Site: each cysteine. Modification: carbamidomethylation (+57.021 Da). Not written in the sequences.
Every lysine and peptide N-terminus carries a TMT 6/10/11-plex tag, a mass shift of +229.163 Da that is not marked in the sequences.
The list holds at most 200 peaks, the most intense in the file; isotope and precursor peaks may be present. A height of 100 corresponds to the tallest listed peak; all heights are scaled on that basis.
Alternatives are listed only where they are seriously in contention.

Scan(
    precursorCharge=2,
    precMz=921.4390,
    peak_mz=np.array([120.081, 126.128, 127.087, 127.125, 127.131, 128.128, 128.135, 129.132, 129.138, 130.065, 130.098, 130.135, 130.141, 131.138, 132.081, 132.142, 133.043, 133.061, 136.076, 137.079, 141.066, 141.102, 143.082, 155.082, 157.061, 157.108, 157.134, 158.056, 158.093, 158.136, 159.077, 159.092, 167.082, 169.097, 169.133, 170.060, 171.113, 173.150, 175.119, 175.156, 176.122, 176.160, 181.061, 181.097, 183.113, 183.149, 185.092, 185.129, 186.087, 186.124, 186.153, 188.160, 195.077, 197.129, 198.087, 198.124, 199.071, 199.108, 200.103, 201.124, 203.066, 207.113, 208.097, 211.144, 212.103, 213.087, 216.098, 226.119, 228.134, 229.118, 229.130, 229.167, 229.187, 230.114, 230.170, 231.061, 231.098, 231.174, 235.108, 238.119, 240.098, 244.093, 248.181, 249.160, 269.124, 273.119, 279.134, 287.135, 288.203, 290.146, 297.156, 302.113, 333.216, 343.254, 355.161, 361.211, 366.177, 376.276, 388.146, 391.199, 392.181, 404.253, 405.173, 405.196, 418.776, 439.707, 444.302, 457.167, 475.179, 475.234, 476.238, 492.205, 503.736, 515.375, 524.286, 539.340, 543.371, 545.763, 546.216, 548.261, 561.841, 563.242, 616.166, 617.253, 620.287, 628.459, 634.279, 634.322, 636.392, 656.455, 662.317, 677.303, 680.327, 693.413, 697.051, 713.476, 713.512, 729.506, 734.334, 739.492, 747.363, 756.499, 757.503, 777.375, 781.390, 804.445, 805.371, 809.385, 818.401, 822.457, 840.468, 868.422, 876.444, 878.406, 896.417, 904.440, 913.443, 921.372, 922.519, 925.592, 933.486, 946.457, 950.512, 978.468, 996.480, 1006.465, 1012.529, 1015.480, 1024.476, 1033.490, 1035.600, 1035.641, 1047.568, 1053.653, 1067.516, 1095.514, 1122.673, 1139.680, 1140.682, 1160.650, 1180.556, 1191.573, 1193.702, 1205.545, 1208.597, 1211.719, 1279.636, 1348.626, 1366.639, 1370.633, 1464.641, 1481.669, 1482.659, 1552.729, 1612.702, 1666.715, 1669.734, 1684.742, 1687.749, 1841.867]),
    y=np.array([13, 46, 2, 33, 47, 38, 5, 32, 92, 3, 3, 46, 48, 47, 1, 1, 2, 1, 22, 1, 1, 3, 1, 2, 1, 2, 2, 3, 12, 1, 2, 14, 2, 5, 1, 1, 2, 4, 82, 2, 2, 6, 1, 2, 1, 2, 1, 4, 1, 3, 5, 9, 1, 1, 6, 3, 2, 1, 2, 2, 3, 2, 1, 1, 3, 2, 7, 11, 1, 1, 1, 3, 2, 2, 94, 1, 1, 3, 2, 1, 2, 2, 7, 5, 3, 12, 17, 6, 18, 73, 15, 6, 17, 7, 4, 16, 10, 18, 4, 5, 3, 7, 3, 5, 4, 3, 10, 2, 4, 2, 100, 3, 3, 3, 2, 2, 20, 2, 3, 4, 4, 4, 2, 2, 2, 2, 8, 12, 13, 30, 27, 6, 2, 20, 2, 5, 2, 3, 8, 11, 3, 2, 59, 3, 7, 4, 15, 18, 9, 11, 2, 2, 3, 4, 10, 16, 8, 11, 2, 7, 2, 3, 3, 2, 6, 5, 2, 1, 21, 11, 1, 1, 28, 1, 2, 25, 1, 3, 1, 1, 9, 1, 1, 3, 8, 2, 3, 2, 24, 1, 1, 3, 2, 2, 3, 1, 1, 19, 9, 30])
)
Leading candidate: MDWFSQAIAASDDR 0.99
Modifications: only the fixed ones | Molecular formula: C77[13C]4H121N20[15N]O26S | Backbone bonds with an ion: 13 of 13 | Order not fixed by the main ion series: none
Fragment annotation: 120.081 (immonium F), 126.128 (tag reporter), 127.125 (tag reporter), 127.131 (tag reporter), 128.128 (tag reporter), 128.135 (tag reporter), 129.132 (tag reporter), 129.138 (tag reporter), 130.135 (tag reporter), 130.141 (tag reporter), 131.138 (tag reporter), 132.142 (tag reporter 13C), 141.066 (internal AS-H2O), 143.082 (internal AA), 157.108 (y1-H2O), 157.134 (internal AI-CO), 158.093 (y1-NH3), 159.077 (internal AS), 159.092 (immonium W), 175.119 (y1), 176.122 (y1 13C), 185.129 (internal AI), 198.087 (internal SQ-H2O), 200.103 (internal QA), 203.066 (internal SD), 207.113 (internal FS-CO), 212.103 (internal AAS-H2O), 216.098 (internal SQ), 230.114 (internal AAS), 230.170 (tag ion), 231.061 (internal DD), 231.174 (tag ion 13C), 235.108 (internal FS), 269.124 (internal SQA-H2O), 273.119 (y2-NH3), 287.135 (internal SQA), 290.146 (y2), 302.113 (internal DW), 333.216 (a1), 361.211 (b1), 388.146 (y3-NH3), 405.173 (y3), 475.179 (y4-NH3), 476.238 (b2), 492.205 (y4), 546.216 (y5-NH3), 563.242 (y5), 617.253 (y6-NH3), 634.279 (y6), 634.322 (a3), 662.317 (b3), 747.363 (y7), 781.390 (a4), 809.385 (b4), 818.401 (y8), 868.422 (a5), 878.406 (b5-H2O), 896.417 (b5), 946.457 (y9), 996.480 (a6), 1006.465 (b6-H2O), 1015.480 (y10-H2O), 1024.476 (b6), 1033.490 (y10), 1067.516 (a7), 1095.514 (b7), 1180.556 (y11), 1191.573 (b8-NH3), 1208.597 (b8), 1279.636 (b9), 1348.626 (y12-H2O), 1366.639 (y12), 1464.641 (y13-NH3), 1481.669 (y13), 1482.659 (y13 13C), 1552.729 (b12), 1841.867 (precursor)

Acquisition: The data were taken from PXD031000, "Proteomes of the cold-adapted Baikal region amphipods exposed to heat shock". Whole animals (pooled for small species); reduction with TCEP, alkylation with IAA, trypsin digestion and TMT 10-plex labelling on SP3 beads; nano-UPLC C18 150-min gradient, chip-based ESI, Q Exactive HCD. Experimental condition: organism: Eulimnogammarus cyaneus; material: whole body; mixed conditions: heat shock (24.6 °C, 24 h), control 6 °C before and after exposition, pooled reference. Proteolysis: trypsin. Which instrument? Q Exactive. Peaks come from MaxQuant's processed lists, in which most multiply charged fragments are given as 1+.